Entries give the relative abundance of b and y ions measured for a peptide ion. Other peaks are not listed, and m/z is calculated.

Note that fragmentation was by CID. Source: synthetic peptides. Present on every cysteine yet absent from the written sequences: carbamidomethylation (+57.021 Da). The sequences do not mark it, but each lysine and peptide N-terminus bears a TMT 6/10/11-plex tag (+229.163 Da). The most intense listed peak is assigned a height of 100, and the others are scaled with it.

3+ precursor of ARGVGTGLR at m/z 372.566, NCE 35
173.116 2 y_3^2+
175.119 45 y_1
223.640 4 y_4^2+
229.158 25 b_2^2+
252.150 1 y_5^2+
257.669 9 b_3^2+
288.203 6 y_2
301.207 13 b_1
307.203 4 b_4^2+
330.195 3 y_7^2+
335.714 10 b_5^2+
345.224 31 y_3
386.237 6 b_6^2+
408.246 33 y_8^2+
414.748 72 b_7^2+
446.272 16 y_4
457.308 74 b_2
471.290 100 b_8^2+
503.294 52 y_5
514.330 1 b_3
602.362 5 y_6
659.383 12 y_7
828.489 11 b_7

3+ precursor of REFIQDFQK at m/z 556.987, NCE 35
258.161 4 b_2^2+
326.205 1 y_3^2+
331.695 4 b_3^2+
376.276 19 y_1
386.271 2 b_1
388.237 4 b_4^2+
447.748 2 y_5^2+
452.266 13 b_5^2+
504.334 19 y_2
509.780 100 b_6^2+
515.314 3 b_2
583.314 9 b_7^2+
647.343 11 b_8^2+
651.403 49 y_3
662.382 2 b_3
766.430 11 y_4
775.466 3 b_4
894.488 3 y_5
903.525 1 b_5
1018.552 4 b_6
1154.641 1 y_7

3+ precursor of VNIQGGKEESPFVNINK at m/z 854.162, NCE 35
329.239 15 b_1
359.226 1 y_4^2+
376.276 13 y_1
443.282 21 b_2
490.319 30 y_2
530.821 6 y_7^2+
556.366 14 b_3
574.337 3 y_8^2+
578.366 15 b_7^2+
603.403 19 y_3
642.887 37 b_8^2+
684.424 24 b_4
703.380 1 y_10^2+
707.409 100 b_9^2+
717.446 56 y_4
741.446 15 b_5
750.925 88 b_10^2+
798.467 6 b_6
799.451 7 b_11^2+
816.514 24 y_5
872.985 41 b_12^2+
882.009 7 y_11^2+
910.520 12 y_12^2+
922.520 51 b_13^2+
939.030 48 y_13^2+
963.582 9 y_6
979.541 65 b_14^2+
1003.060 26 y_14^2+
1036.083 35 b_15^2+
1059.602 20 y_15^2+
1060.635 60 y_7
1093.104 28 b_16^2+
1116.623 71 y_16^2+
1147.667 35 y_8
1155.725 5 b_7
1276.710 14 y_9
1284.768 2 b_8
1405.752 5 y_10
1413.810 7 b_9
1500.842 7 b_10